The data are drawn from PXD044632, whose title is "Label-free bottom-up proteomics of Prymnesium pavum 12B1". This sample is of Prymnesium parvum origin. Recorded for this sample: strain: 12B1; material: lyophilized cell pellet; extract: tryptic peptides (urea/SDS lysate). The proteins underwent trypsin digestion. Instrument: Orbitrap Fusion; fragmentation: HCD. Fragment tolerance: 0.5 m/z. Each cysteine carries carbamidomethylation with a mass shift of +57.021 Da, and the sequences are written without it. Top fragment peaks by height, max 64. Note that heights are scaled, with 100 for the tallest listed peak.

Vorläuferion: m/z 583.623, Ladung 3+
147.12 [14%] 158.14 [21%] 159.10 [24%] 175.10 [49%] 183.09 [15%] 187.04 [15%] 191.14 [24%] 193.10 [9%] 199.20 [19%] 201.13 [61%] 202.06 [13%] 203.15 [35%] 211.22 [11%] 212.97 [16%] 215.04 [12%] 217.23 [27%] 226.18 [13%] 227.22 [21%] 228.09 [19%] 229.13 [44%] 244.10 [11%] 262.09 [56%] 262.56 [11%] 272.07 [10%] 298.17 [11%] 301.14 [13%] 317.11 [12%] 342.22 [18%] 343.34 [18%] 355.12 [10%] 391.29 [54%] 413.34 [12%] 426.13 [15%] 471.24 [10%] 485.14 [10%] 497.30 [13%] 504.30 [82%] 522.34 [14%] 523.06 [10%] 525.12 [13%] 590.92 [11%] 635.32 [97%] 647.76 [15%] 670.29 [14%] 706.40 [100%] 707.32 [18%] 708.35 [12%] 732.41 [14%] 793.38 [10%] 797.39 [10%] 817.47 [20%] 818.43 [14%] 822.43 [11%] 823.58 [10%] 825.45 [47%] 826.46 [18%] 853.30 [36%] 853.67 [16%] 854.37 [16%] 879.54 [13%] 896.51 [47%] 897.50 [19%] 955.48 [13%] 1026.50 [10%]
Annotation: y(1)-NH3 = 158.14, y(1) = 175.10, y(2) = 262.09, y(3) = 391.29, b(8)^2+ = 413.34, a(5) = 497.30, y(4) = 504.30, b(10)^2+ = 522.34, y(5) = 635.32, y(6) = 706.40, y(6) isotope = 707.32, b(8) or y(15)^2+ = 825.45, y(7) = 853.30, b(9) = 896.51, b(9) isotope = 897.50
Interpretation: VPLSQANDAFAMIESR [98%]
Backbone bonds with an ion: 8 of 15; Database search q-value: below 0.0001; Protein's organism: Prymnesium parvum; Neutral mass: 1747.847 Da